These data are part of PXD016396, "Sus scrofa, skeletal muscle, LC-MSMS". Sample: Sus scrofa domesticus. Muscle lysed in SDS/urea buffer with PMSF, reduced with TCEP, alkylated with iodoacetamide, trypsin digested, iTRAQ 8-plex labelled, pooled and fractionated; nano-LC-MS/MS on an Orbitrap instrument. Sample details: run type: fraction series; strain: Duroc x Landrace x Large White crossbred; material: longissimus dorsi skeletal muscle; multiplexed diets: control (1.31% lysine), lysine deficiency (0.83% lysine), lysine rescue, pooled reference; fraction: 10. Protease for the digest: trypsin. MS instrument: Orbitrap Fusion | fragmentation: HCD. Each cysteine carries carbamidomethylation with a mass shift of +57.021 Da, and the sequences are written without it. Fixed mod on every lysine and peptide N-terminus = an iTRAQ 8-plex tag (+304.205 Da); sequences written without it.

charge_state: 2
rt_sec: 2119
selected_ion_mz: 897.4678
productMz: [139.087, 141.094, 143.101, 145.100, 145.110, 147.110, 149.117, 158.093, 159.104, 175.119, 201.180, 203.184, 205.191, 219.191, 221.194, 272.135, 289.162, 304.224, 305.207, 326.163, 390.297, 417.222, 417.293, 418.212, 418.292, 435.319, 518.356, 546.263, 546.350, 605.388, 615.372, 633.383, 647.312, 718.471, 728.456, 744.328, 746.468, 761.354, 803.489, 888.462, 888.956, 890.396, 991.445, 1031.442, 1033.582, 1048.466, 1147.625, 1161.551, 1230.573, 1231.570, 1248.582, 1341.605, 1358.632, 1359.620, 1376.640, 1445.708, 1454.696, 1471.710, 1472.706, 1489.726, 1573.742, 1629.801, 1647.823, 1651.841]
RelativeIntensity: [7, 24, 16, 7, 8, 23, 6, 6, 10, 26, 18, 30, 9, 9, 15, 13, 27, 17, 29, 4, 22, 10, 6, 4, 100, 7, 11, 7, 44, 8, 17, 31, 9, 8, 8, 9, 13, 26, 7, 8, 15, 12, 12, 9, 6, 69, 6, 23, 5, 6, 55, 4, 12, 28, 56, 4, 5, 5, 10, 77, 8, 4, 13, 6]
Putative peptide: LSQIGVEN(+0.98)TEENR (confidence 0.55) / LQSIGVEN(+0.98)TEENR (confidence 0.20) / none of these (confidence 0.25)
Two adjacent residues could be the other way round.
Precursor neutral mass: 1792.921 Da
Identified fragments for the first candidate: 175.119 [y1] | 289.162 [y2] | 418.212 [y3] | 991.445 [y8] | 1048.466 [y9] | 1161.551 [y10] | 1376.640 [y12] | 418.292 [b1] | 633.383 [b3] | 746.468 [b4] | 803.489 [b5] | 158.093 [y1-NH3] | 272.135 [y2-NH3] | 1031.442 [y9-NH3] | 1358.632 [y12-H2O] | 1359.620 [y12-NH3] | 615.372 [b3-H2O] | 728.456 [b4-H2O] | 390.297 [a1] | 605.388 [a3] | 888.462 [precursor-H2O++] | 888.956 [precursor-NH3++]